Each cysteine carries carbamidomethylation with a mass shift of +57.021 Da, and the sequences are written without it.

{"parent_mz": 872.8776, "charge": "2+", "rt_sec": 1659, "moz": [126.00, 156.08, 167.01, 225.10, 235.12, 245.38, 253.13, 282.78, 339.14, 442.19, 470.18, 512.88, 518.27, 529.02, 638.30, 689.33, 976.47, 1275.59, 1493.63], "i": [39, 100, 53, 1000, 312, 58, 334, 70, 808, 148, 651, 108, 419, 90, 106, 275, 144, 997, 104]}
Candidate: SHNMPSDGMVGGGPPAPH
How sure: highly likely, 90%
Modifications: none
Calculated monoisotopic mass: 1743.7457 Da
Intensity explained: 91%
Bond coverage: 8 of 17
Source protein: Protein SSXT (SS18, Q15532)
Measured neutral mass: 1743.741 Da
Order not shown by the fragments: S1-H2, P5-D7, G8-V10, P14-A16
Peak annotations:
156.08 → y1
253.13 → y2
518.27 → y5
689.33 → y8
976.47 → y11
1275.59 → y14
638.30 → y14(2+)
225.10 → b2
339.14 → b3
470.18 → b4
235.12 → y2-H2O
442.19 → a4

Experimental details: Sample species: Homo sapiens. Fragment ions were generated by HCD.